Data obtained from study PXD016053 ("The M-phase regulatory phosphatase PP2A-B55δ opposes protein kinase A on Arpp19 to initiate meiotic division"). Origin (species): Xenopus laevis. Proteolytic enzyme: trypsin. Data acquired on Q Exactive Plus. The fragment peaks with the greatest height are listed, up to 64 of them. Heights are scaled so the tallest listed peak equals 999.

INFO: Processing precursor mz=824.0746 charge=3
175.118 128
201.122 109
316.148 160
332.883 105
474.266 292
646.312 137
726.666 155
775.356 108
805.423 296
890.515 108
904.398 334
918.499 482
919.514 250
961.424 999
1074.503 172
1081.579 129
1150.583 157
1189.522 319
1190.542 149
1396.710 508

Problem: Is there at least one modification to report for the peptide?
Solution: None.

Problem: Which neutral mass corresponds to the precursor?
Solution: 2469.202 Da, found by subtracting 1.00728 from the m/z and multiplying the difference by 3.

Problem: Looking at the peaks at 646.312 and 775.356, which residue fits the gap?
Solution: The separation is 129.044, consistent with glutamate (E) at residue mass 129.043.

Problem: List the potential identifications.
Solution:
1) IRETFTGLYSLDIGEEGDEAVR: 99%

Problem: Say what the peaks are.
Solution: 175.118 -> y_1, 201.122 -> internal SL, 316.148 -> internal SLD, 474.266 -> y_4, 646.312 -> y_6, 775.356 -> y_7, 805.423 -> b_7, 904.398 -> y_8, 918.499 -> b_8, 961.424 -> y_9, 1074.503 -> y_10, 1081.579 -> b_9, 1150.583 -> b_10-H2O, 1189.522 -> y_11, 1396.710 -> b_12

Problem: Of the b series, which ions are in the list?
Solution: b7, b8, b9 and b12.

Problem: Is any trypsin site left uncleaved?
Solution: 1, after R2.

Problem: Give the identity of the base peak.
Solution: m/z 961.424 is due to y_9, that is, the last 9 residues (GEEGDEAVR), charge 1+.

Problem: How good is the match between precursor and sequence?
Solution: The m/z calculates to 824.0747, so the error is -0.2 ppm.